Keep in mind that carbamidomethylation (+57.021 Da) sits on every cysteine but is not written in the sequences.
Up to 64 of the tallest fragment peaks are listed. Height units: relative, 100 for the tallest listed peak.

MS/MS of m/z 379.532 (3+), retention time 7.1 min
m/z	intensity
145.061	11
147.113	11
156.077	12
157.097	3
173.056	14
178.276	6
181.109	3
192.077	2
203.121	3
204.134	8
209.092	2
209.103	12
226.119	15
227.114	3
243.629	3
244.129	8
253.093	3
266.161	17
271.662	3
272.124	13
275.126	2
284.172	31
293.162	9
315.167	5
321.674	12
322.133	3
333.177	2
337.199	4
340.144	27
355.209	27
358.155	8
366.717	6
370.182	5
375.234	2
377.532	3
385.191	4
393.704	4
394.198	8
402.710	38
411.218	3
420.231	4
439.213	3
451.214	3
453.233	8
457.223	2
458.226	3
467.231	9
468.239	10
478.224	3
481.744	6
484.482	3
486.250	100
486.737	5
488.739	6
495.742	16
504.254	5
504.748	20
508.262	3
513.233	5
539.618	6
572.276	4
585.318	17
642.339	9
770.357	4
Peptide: QTRRFDEGK
Match confidence: high
Runners-up: none
Monoisotopic mass: 1135.5734 Da | Explained intensity: 18% | Bonds covered: 4 of 8 | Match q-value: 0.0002 | Neutral mass: 1135.574 Da
Matched peaks: y1 = 147.113; y2 = 204.134; y3 = 333.177; b4^2 = 271.662; b6^2 = 402.710; b7^2 = 467.231; b8^2 = 495.742; y3-H2O = 315.167; b6-H2O^2 = 393.704; b6-NH3^2 = 394.198; b7-H2O^2 = 458.226; b8-H2O^2 = 486.737
Likely interfering peptide: DGVMAHK (2+), giving b2 = 173.056; b3 = 272.124; y2 = 284.172; y3 = 355.209; y4 = 486.250; y5 = 585.318; y6 = 642.339

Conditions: The study covers Homo sapiens and Mus musculus. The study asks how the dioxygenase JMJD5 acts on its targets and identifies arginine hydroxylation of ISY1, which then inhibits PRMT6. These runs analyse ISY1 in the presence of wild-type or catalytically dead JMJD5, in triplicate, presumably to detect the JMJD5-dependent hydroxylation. Sample details: genotype: JMJD5 catalytically dead mutant. The protease here was trypsin. These are HCD spectra acquired on Orbitrap Fusion Lumos.